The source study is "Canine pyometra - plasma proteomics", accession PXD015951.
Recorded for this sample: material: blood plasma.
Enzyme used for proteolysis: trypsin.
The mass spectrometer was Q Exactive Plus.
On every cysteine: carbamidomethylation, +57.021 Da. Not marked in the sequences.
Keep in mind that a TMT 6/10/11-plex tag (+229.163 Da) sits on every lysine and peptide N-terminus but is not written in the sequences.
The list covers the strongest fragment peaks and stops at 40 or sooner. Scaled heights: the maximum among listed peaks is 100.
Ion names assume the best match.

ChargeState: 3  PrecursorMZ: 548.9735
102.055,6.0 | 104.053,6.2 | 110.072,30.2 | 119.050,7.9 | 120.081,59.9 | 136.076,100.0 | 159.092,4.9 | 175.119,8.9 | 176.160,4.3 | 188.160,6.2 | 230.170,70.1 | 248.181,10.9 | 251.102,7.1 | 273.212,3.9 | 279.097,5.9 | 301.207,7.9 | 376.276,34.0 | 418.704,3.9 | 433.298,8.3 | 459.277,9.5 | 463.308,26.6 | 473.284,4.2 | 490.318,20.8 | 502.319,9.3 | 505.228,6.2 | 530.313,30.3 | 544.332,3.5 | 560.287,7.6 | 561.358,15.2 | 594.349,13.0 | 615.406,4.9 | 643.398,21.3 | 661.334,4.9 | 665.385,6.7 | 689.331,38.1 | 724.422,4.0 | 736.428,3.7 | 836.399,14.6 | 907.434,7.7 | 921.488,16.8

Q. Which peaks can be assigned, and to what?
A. y1 376.276; y2 490.318; y3 561.358; y4 724.422; b1 301.207; b3 459.277; b4 530.313; b5 643.398; b7 921.488; y3-NH3 544.332; a1 273.212; a4 502.319; a5 615.406; internal-YD-CO 251.102; internal-YD 279.097; Y immonium 136.076; whole tag 230.170

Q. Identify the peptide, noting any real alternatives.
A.
1. ATGALYDYANK (prob. 0.99)
Apparently also in the isolation window: NSEEFAAAMSK/3 at m/z 548.29, with y2 463.308; b3 560.287; y3 594.349; y4 665.385; b4 689.331; y5 736.428; b5 836.399; b6 907.434